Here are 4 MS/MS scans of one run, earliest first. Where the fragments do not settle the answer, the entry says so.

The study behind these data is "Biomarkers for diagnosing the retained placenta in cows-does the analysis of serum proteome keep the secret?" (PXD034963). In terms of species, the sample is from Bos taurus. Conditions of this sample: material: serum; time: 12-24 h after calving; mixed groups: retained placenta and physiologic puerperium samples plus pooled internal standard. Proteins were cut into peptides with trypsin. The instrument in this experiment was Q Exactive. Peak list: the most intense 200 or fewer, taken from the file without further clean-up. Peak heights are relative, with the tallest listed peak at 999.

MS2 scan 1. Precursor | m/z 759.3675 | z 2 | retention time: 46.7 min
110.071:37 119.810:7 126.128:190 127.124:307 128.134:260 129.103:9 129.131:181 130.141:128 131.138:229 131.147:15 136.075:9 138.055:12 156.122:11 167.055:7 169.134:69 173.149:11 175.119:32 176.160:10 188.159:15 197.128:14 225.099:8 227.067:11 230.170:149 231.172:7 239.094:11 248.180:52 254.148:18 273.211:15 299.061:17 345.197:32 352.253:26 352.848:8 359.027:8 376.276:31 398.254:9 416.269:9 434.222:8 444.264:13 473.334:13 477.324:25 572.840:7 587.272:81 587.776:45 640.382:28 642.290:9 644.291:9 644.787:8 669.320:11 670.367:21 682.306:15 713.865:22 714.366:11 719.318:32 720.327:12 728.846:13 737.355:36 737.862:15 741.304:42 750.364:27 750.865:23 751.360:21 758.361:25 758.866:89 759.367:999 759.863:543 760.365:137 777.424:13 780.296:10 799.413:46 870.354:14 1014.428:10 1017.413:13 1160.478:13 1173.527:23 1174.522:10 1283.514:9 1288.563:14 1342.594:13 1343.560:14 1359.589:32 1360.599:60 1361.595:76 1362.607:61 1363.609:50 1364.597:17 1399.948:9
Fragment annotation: 376.276 y1; 477.324 y2; 799.413 y5; 1173.527 y8; 587.272 y8++; 345.197 b1; 444.264 b2; 719.318 b4; 870.354 b5; 416.269 a2; 750.364 precursor-H2O++; 759.367 precursor++; 230.170 whole tag; 126.128 tag reporter; 127.124 tag reporter; 128.134 tag reporter; 129.131 tag reporter; 130.141 tag reporter; 131.138 tag reporter; 131.147 tag reporter; 231.172 whole tag iso1; 587.776 y8++ iso1; 720.327 b4 iso1; 750.865 precursor-H2O++ iso1; 751.360 precursor-H2O++ iso2; 759.863 precursor++ iso1; 760.365 precursor++ iso2; 1174.522 y8 iso1
ID: (tmt)-DVC(cam)DEGNTK(tmt) + a sodium ion in place of a proton (+21.982 Da) (site open)
P(correct): 0.90
Close rivals: none

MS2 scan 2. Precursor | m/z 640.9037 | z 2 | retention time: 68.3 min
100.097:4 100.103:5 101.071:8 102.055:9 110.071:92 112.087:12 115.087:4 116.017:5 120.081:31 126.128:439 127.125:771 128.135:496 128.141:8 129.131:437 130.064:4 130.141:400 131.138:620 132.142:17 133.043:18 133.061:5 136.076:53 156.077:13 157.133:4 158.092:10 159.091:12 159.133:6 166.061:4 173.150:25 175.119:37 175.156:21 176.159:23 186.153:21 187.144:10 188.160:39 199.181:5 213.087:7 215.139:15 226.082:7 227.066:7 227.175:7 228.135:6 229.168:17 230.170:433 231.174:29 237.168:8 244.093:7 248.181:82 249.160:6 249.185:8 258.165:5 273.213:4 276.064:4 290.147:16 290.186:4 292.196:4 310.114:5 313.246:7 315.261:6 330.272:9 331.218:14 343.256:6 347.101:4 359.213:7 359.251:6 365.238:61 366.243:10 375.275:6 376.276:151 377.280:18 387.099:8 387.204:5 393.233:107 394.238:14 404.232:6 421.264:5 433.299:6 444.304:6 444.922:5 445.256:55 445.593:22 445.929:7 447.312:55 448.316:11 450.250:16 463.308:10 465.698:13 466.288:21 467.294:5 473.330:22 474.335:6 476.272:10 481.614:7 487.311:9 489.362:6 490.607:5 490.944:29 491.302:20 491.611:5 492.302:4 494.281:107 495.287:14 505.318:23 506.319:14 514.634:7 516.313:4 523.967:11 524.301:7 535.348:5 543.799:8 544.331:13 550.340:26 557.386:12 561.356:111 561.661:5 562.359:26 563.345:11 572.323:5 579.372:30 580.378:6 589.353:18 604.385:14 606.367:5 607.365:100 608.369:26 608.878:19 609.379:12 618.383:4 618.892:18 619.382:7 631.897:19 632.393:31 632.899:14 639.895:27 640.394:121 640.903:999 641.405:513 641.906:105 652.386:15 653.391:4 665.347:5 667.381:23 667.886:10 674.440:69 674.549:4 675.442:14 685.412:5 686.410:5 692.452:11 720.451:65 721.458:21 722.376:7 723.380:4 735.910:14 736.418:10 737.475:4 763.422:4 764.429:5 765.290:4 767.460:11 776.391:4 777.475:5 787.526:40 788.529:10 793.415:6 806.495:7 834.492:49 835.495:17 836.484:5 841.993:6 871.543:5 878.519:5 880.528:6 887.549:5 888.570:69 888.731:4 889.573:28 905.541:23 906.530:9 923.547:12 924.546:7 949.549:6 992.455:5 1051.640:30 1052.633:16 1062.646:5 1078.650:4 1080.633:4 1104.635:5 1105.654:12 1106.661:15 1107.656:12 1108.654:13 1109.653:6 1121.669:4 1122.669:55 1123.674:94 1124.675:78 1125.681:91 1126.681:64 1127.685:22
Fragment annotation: 376.276 y1; 447.312 y2; 561.356 y3; 674.440 y4; 787.526 y5; 888.570 y6; 393.233 b1; 494.281 b2; 607.365 b3; 720.451 b4; 834.492 b5; 359.251 y1-NH3; 544.331 y3-NH3; 871.543 y6-NH3; 476.272 b2-H2O; 589.353 b3-H2O; 365.238 a1; 466.288 a2; 579.372 a3; 692.452 a4; 806.495 a5; 631.897 precursor-H2O++; 632.393 precursor-NH3++; 640.903 precursor++; 136.076 Y immonium; 230.170 whole tag; 126.128 tag reporter; 127.125 tag reporter; 128.135 tag reporter; 128.141 tag reporter; 129.131 tag reporter; 130.141 tag reporter; 131.138 tag reporter; 132.142 tag reporter iso1; 231.174 whole tag iso1; 366.243 a1 iso1; 377.280 y1 iso1; 394.238 b1 iso1; 448.316 y2 iso1; 467.294 a2 iso1; 495.287 b2 iso1; 562.359 y3 iso1; 580.378 a3 iso1; 608.369 b3 iso1; 632.899 precursor-NH3++ iso1; 641.405 precursor++ iso1; 641.906 precursor++ iso2; 675.442 y4 iso1; 721.458 b4 iso1; 788.529 y5 iso1; 835.495 b5 iso1; 889.573 y6 iso1
ID: (tmt)-YTLINAK(tmt)
P(correct): 0.99
Close rivals: none
Formula: C54[13C]8H103N11[15N]2O15; Error: +1.8 ppm; From protein: Complement C3 (C3, Q2UVX4); Protein positions: 533-539; Order not fixed by the main ion series: none

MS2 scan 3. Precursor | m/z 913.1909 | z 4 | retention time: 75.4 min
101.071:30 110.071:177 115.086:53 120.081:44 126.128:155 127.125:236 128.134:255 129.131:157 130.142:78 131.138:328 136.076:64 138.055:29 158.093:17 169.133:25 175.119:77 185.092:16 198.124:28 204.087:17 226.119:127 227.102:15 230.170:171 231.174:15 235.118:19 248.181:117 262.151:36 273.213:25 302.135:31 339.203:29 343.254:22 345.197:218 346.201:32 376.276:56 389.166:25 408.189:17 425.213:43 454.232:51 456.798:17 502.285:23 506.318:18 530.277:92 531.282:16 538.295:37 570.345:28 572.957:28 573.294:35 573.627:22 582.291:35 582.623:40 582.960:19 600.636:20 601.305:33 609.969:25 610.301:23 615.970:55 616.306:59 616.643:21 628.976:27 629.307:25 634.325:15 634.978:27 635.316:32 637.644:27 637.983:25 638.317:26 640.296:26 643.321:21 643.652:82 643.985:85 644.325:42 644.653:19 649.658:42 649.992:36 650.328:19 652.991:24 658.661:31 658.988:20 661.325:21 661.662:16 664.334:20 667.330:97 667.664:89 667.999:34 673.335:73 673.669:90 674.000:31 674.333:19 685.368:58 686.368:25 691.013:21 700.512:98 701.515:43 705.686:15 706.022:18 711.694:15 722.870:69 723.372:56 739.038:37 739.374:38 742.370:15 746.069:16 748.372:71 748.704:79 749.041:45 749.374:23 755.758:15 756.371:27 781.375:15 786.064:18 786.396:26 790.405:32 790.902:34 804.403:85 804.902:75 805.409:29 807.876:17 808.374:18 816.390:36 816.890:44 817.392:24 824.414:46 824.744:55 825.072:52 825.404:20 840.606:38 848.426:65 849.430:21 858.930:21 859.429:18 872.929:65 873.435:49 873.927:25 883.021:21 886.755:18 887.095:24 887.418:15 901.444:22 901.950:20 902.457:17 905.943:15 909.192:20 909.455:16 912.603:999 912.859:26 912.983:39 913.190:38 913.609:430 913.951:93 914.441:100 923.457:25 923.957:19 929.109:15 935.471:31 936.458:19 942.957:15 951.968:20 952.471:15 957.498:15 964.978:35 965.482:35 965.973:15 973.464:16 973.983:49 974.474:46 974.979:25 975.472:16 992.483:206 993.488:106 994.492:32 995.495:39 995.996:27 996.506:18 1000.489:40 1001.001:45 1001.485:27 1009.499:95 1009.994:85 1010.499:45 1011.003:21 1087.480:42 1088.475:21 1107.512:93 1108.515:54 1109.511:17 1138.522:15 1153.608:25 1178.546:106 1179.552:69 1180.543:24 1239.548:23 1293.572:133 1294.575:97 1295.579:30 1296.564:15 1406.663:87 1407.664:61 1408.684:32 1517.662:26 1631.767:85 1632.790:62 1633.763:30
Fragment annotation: 175.119 y1; 262.151 y2; 425.213 y3; 538.295 y4; 685.368 y5; 848.426 y6; 935.471 y7; 992.483 y8; 1107.512 y9; 1178.546 y10; 1293.572 y11; 1406.663 y12; 1631.767 y14; 816.390 y14++; 345.197 b1; 530.277 b3; 756.371 b5; 1087.480 b8; 722.870 b9++; 804.403 b10++; 872.929 b11++; 582.291 b11+++; 923.457 b12++; 615.970 b12+++; 973.983 b13++; 649.658 b13+++; 1009.499 b14++; 673.335 b14+++; 705.686 b15+++; 748.372 b16+++; 786.064 b17+++; 824.414 b18+++; 158.093 y1-NH3; 408.189 y3-NH3; 807.876 y14-NH3++; 964.978 b13-H2O++; 1000.489 b14-H2O++; 502.285 a3; 198.124 QP-CO internal; 226.119 QP internal; 227.102 PE internal; 339.203 PQL internal; 454.232 PQLD internal; 640.296 PQLDAD internal; 101.071 Q immonium; 110.071 H immonium; 120.081 F immonium; 136.076 Y immonium; 230.170 whole tag; 126.128 tag reporter; 127.125 tag reporter; 128.134 tag reporter; 129.131 tag reporter; 130.142 tag reporter; 131.138 tag reporter; 231.174 whole tag iso1; 346.201 b1 iso1; 531.282 b3 iso1; 582.623 b11+++ iso1; 582.960 b11+++ iso2; 616.306 b12+++ iso1; 616.643 b12+++ iso2; 649.992 b13+++ iso1; 650.328 b13+++ iso2; 673.669 b14+++ iso1; 674.000 b14+++ iso2; 674.333 b14+++ iso3; 686.368 y5 iso1; 706.022 b15+++ iso1; 723.372 b9++ iso1; 748.704 b16+++ iso1; 749.041 b16+++ iso2; 749.374 b16+++ iso3; 786.396 b17+++ iso1; 804.902 b10++ iso1; 805.409 b10++ iso2; 808.374 y14-NH3++ iso1; 816.890 y14++ iso1; 817.392 y14++ iso2; 824.744 b18+++ iso1; 825.072 b18+++ iso2; 825.404 b18+++ iso3; 849.430 y6 iso1; 873.435 b11++ iso1; 923.957 b12++ iso1; 965.482 b13-H2O++ iso1; 993.488 y8 iso1; 994.492 y8 iso2; 995.495 y8 iso3; 1009.994 b14++ iso1; 1010.499 b14++ iso2; 1011.003 b14++ iso3; 1088.475 b8 iso1; 1108.515 y9 iso1; 1109.511 y9 iso2; 1179.552 y10 iso1; 1294.575 y11 iso1; 1295.579 y11 iso2; 1407.664 y12 iso1
ID: (tmt)-N(deam)GQPESEDK(tmt)YHTTAPQLDADGSYFLYSR isolated at M+1
P(correct): 0.90
Close rivals: none
Formula: C155[13C]8H240N38[15N]2O55; Order not fixed by the main ion series: G2-Q3, P4-E5, S6-D8

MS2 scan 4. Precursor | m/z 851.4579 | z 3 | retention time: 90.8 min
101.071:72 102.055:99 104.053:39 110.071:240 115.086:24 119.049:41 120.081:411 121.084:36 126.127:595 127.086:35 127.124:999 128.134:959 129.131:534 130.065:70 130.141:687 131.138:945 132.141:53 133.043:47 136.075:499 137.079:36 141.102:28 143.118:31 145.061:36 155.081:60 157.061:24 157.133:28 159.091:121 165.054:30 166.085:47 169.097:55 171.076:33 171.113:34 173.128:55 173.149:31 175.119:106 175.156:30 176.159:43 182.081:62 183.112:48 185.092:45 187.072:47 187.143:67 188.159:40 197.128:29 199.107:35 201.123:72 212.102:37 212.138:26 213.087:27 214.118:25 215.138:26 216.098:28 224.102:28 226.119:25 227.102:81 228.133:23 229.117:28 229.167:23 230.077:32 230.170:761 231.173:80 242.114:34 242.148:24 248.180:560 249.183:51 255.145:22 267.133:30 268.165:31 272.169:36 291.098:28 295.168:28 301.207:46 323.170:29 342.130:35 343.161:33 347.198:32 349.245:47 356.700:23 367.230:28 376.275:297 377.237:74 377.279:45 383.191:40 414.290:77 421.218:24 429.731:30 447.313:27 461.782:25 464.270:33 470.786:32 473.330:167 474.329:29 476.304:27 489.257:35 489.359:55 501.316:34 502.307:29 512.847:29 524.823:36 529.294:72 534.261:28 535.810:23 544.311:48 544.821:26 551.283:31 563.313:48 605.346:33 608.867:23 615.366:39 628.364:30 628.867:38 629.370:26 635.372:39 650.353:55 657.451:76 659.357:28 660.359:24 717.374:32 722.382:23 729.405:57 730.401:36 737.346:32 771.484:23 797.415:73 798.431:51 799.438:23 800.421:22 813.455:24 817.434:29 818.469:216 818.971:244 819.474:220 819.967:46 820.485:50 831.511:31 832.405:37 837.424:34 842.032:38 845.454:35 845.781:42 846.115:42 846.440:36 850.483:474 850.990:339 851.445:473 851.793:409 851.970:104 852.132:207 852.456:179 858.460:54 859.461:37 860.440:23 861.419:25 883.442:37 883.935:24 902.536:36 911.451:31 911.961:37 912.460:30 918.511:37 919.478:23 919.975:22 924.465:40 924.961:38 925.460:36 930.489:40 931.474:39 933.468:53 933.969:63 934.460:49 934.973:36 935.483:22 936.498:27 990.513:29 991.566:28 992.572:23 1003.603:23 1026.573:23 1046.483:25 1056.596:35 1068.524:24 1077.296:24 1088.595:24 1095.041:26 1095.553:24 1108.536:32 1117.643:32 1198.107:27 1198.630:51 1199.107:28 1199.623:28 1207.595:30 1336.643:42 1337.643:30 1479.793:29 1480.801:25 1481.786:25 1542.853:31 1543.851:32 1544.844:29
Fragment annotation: 175.119 y1; 272.169 y2; 831.511 y5; 1003.603 y7; 502.307 y7++; 1117.643 y8; 608.867 y9++; 377.237 b1; 464.270 b2; 650.353 b3; 797.415 b4; 1108.536 b7; 1207.595 b8; 1336.643 b9; 255.145 y2-NH3; 1542.853 y12-NH3; 349.245 a1; 845.454 precursor-H2O+++; 102.055 E immonium; 120.081 F immonium; 159.091 W immonium; 230.170 whole tag; 126.127 tag reporter; 127.124 tag reporter; 128.134 tag reporter; 129.131 tag reporter; 130.141 tag reporter; 131.138 tag reporter; 121.084 F immonium iso1; 132.141 tag reporter iso1; 231.173 whole tag iso1; 845.781 precursor-H2O+++ iso1; 846.115 precursor-H2O+++ iso2; 1337.643 b9 iso1; 1543.851 y12-NH3 iso1; 1544.844 y12-NH3 iso2
ID: (tmt)-FSWFVD(-h2o)DVEVNTATTK(tmt)PR
P(correct): 0.40
Close rivals: (tmt)-FSWFVDD(-h2o)VEVNTATTK(tmt)PR (confidence 0.35); other (confidence 0.25)
The doubt is over which residue is modified.